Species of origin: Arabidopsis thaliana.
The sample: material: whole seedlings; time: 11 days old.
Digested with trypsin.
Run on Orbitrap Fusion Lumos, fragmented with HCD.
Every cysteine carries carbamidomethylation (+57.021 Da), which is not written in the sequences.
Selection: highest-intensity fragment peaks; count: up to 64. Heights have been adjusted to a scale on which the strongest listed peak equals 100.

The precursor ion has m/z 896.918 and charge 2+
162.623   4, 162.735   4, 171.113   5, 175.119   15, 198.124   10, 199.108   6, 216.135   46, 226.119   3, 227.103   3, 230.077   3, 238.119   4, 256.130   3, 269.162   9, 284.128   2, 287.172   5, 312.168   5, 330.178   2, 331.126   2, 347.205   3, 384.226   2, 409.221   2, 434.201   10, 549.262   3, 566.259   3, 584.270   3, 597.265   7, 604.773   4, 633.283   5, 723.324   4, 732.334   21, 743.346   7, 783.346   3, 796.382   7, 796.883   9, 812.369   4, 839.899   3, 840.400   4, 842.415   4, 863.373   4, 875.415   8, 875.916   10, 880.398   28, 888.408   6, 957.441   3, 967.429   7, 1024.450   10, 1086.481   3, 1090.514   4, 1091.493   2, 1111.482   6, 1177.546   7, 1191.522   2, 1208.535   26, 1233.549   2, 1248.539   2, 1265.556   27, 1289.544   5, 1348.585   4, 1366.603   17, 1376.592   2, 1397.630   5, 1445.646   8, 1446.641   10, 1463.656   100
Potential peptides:
  (carb)-ASKPTGPSGSPWYGSDR (high, 85%)
  something unlisted (very low, 15%)
Mods: carbamylation on the N-terminus; Explained intensity: 80%; Precursor neutral mass: 1791.821 Da; Residues the ladder does not order: G14-D16
Matched peaks:
  171.113 internal PT-CO
  175.119 y1
  198.124 internal SK-H2O
  199.108 internal PT
  216.135 internal SK
  238.119 internal PTG-H2O
  256.130 internal PTG
  312.168 b3-H2O
  330.178 b3
  384.226 internal KPTG
  409.221 b4-H2O
  434.201 y4
  597.265 y5
  604.773 y11^2
  633.283 y12^2
  723.324 y14-H2O^2
  732.334 y14^2
  743.346 b15-H2O^2
  783.346 y6
  796.382 y15^2
  796.883 y15^2 isotope
  839.899 y16^2
  840.400 y16^2 isotope
  863.373 y7-NH3
  880.398 y7
  888.408 precursor-NH3^2
  967.429 y8
  1024.450 y9
  1111.482 y10
  1208.535 y11
  1248.539 y12-NH3
  1265.556 y12
  1348.585 y13-H2O
  1366.603 y13
  1445.646 y14-H2O
  1446.641 y14-NH3
  1463.656 y14